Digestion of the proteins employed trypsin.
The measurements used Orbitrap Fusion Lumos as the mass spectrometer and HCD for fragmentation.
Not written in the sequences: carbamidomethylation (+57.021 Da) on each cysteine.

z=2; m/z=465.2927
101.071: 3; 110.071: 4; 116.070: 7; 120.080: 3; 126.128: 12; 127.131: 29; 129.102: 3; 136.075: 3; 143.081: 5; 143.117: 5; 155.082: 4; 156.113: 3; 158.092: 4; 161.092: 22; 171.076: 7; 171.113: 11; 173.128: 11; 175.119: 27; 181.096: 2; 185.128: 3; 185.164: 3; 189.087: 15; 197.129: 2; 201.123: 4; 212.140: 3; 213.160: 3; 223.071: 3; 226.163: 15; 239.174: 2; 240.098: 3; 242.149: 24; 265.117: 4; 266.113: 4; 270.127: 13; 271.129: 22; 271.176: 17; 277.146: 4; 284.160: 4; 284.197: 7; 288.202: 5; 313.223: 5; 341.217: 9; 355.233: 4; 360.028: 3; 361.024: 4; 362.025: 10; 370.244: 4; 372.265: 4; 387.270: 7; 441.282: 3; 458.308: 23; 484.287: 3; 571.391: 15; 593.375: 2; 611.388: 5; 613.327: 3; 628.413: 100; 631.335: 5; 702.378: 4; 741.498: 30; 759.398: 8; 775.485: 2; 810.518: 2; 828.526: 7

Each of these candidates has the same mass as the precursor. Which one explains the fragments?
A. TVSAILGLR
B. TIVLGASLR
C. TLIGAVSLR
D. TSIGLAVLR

Result: D, TSIGLAVLR. Matched b and y ion counts: 6 for A, 3 for B, 3 for C and 9 for D.

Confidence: very strong
Peak labels: int IG-CO (143.117); y1-NH3 (158.092); a2 (161.092); b2-H2O (171.076); int IG (171.113); int SI-CO (173.128); y1 (175.119); int LA (185.128); int VL-CO (185.164); b2 (189.087); int SI (201.123); int VL (213.160); int GLA (242.149); y2-NH3 (271.176); b3-H2O (284.160); int IGL (284.197); y2 (288.202); int GLAV (341.217); int IGLA (355.233); y3-NH3 (370.244); y3 (387.270); y4-NH3 (441.282); y4 (458.308); y5 (571.391); y6-NH3 (611.388); y6 (628.413); y7 (741.498); y8-H2O (810.518); y8 (828.526)